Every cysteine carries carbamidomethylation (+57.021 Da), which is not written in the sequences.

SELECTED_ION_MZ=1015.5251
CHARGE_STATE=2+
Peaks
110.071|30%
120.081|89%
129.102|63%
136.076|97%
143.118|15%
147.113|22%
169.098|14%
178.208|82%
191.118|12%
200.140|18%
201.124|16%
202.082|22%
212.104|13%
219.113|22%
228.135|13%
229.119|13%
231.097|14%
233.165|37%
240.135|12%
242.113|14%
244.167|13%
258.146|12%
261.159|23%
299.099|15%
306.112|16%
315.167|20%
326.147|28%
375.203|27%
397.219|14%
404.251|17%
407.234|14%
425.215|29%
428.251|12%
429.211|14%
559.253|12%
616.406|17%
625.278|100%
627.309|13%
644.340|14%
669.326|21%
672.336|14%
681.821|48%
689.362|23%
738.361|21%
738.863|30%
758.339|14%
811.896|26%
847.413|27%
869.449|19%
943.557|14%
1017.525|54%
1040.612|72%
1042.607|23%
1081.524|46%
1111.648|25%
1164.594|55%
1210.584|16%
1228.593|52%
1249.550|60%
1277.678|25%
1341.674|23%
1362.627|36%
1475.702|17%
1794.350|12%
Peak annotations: 120.081 (F immonium); 129.102 (y1-H2O); 1164.594 (y10-CH4SO); 1017.525 (y9-CH4SO); 1228.593 (y10); 1081.524 (y9); 233.165 (a2); 375.203 (b3); 1277.678 (y11-CH4SO); 1341.674 (y11); 689.362 (b6); 261.159 (b2); 147.113 (y1); 669.326 (y5); 315.167 (int LNS); 869.449 (y7); 1210.584 (y10-H2O); 672.336 (b6-NH3); 407.234 (y3); 429.211 (int LNSN); 428.251 (int SNLI); 559.253 (b5-NH3)
Interpretation: FLNSNLIFPDSLFDM(+15.99)IK (90%)
Modifications: oxidation on M15 | Calculated mass: 2029.0231 Da | Error: +6.2 ppm | Share of listed intensity explained: 38% | Bond coverage: 9 of 16

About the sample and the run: The analysed material came from Borreliella burgdorferi. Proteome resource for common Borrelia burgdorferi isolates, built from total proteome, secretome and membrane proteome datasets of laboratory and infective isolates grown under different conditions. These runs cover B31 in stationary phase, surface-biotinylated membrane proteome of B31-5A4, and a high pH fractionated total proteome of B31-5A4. The sample: run type: fraction series; strain: B31-5A4; extract: total proteome, high pH reversed-phase fractionation; fraction: fraction 13.